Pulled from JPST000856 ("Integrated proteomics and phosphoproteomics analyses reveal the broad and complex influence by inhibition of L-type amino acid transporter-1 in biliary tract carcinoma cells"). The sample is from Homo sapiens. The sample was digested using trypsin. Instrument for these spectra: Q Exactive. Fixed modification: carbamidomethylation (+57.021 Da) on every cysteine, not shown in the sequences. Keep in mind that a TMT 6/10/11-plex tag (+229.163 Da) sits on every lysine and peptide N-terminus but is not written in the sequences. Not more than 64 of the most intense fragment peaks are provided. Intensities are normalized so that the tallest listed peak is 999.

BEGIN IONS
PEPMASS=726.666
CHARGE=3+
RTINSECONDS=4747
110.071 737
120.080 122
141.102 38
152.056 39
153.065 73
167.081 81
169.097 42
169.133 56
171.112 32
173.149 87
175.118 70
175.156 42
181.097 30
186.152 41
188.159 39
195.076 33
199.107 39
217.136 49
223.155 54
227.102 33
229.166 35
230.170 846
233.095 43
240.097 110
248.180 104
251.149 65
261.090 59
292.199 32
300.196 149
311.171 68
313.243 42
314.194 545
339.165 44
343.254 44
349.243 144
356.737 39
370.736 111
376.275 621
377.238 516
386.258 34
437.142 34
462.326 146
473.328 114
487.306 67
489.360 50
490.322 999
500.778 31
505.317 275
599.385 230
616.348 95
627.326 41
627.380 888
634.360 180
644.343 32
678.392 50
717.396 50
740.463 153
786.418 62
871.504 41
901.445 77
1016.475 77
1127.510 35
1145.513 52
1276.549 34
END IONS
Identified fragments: {"y1": 376.275, "y2": 505.317, "y3": 634.360, "b1": 377.238, "b2": 490.322, "b3": 627.380, "b3^2": 314.194, "b4": 740.463, "b4^2": 370.736, "b5": 871.504, "b6^2": 500.778, "y2-18": 487.306, "y3-18": 616.348, "y4-64": 717.396, "a1": 349.243, "a2": 462.326, "a3": 599.385, "internal-LH-28": 223.155, "internal-ME-28": 233.095, "internal-LH": 251.149, "internal-ME": 261.090, "H immonium": 110.071, "F immonium": 120.080, "cleaved tag": 230.170}
Suggested sequence: FLHIMEDDS[+79.9663]M[+15.9949]EEK, probability 0.98
Modifications: phosphorylation on S9 and oxidation on M10; Chemical formula: C85[13C]8H147N18[15N]2O33PS2; Theoretical neutral mass: 2176.9828 Da; Matched intensity: 76%; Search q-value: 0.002; Organism: Homo sapiens; Observed mass: 2176.976 Da; Residues the ladder does not order: D7-M10